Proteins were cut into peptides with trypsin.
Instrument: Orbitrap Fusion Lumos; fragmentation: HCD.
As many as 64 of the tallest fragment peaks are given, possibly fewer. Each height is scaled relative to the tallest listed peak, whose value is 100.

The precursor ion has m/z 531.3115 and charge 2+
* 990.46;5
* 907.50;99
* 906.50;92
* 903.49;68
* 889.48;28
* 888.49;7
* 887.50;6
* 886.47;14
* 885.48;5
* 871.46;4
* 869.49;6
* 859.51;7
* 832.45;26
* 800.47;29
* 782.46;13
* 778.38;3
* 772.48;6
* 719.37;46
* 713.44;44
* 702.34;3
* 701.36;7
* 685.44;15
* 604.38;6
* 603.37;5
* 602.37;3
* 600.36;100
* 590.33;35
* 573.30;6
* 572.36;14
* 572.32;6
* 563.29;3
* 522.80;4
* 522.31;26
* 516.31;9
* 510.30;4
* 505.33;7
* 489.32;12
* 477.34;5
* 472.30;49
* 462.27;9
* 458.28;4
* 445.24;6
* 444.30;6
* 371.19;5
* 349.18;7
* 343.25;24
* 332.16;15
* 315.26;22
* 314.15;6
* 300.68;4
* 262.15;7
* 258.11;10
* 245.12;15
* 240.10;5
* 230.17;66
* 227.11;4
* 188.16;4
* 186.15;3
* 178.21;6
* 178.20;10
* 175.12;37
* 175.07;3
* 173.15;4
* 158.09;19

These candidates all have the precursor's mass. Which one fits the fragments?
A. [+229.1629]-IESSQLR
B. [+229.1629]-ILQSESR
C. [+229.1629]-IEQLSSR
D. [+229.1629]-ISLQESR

C
How many b and y ions match? 6 for A, 6 for B, 12 for C and 6 for D.

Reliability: 0.99
Peak annotations:
158.09,y1-NH3
175.07,internal SS
175.12,y1
230.17,whole tag
240.10,internal EQ-H2O
245.12,y2-NH3
258.11,internal EQ
262.15,y2
315.26,a1
332.16,y3-NH3
343.25,b1
349.18,y3
371.19,internal EQL
444.30,a2
445.24,y4-NH3
462.27,y4
472.30,b2
522.31,precursor-H2O²⁺
522.80,precursor-NH3²⁺
572.32,y5-H2O
572.36,a3
573.30,y5-NH3
590.33,y5
600.36,b3
685.44,a4
701.36,y6-H2O
702.34,y6-NH3
713.44,b4
719.37,y6
772.48,a5
782.46,b5-H2O
800.47,b5
859.51,a6
869.49,b6-H2O
887.50,b6